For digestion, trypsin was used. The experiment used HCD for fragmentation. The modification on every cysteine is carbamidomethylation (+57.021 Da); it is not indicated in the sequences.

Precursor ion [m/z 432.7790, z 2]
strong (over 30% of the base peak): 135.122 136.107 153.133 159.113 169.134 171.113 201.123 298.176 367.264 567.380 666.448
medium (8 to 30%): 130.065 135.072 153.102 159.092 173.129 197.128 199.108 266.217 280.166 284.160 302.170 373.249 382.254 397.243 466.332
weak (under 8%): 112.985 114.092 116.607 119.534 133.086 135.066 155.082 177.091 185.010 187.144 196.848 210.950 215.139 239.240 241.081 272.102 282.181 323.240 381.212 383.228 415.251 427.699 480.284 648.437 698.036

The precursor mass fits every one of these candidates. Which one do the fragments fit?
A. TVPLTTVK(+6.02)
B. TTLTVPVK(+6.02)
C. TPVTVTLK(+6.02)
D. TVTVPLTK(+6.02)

Selected: C, TPVTVTLK(+6.02). b and y ions matched to peaks: 5 for A, 2 for B, 9 for C and 5 for D.

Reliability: 99%
Peak assignments:
135.12  y(1)-H2O
136.11  y(1)-NH3
153.13  y(1)
169.13  int(PV-CO)
171.11  a(2)
173.13  int(VT-CO)
187.14  int(TL-CO)
197.13  int(PV)
199.11  b(2)
201.12  int(VT)
215.14  int(TL)
266.22  y(2)
280.17  b(3)-H2O
284.16  int(TVT-H2O)
298.18  b(3)
302.17  int(TVT)
367.26  y(3)
373.25  y(7)-H2O²⁺
381.21  b(4)-H2O
382.25  y(7)²⁺
397.24  int(PVTV)
466.33  y(4)
480.28  b(5)-H2O
567.38  y(5)
648.44  y(6)-H2O
666.45  y(6)